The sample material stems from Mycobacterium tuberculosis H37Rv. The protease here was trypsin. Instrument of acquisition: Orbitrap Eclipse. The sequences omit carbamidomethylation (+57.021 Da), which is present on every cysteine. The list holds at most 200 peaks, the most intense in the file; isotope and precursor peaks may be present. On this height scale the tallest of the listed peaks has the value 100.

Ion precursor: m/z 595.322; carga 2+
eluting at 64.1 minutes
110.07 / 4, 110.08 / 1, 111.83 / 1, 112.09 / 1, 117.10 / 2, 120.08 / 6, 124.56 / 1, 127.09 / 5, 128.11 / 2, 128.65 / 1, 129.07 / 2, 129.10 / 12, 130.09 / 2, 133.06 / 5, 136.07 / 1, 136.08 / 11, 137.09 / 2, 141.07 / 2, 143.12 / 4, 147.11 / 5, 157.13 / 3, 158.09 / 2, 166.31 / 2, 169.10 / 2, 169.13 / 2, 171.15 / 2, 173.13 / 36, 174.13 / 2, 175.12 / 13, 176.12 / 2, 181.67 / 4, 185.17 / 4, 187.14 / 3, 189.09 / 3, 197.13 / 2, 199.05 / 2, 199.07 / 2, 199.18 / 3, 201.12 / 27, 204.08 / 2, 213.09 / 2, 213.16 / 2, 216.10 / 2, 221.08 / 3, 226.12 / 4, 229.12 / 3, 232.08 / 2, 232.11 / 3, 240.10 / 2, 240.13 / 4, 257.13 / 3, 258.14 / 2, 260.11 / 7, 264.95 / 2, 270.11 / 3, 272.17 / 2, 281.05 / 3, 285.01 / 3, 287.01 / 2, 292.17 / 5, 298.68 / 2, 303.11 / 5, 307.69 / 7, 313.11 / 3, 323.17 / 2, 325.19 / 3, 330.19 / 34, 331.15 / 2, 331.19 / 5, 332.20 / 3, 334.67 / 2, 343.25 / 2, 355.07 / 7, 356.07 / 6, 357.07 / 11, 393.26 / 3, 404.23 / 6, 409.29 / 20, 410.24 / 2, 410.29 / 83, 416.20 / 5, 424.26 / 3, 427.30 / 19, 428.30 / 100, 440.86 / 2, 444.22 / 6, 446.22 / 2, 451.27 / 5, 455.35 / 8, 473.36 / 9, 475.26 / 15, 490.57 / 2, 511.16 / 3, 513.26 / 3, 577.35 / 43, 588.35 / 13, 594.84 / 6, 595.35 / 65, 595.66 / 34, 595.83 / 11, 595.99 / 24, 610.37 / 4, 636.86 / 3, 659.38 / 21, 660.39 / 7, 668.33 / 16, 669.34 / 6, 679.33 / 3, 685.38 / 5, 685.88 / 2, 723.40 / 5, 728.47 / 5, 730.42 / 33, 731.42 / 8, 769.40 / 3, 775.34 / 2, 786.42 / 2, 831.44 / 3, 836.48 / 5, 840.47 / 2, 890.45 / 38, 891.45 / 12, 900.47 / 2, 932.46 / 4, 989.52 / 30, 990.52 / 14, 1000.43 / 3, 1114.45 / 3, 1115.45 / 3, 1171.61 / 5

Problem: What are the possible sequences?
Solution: TVVCAALASAAR (high, 99%)

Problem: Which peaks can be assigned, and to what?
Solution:
R-NH3 immonium 112.09
y1-NH3 158.09
a2 173.13
a2 13C 174.13
y1 175.12
y1 13C 176.12
b2 201.12
internal-CAA 303.11
y7++ 330.19
y4 404.23
y5 475.26
y6 588.35
y7 659.38
y7 13C 660.39
y8 730.42
y8 13C 731.42
b8 786.42
y9 890.45
y9 13C 891.45
y10 989.52
y10 13C 990.52

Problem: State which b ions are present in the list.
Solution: b2 and b8.

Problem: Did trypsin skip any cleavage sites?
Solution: Missed cleavages: none.

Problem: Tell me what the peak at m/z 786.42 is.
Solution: At m/z 786.42 the ion is b8, which denotes the first 8 residues (TVVCAALA), charge 1+.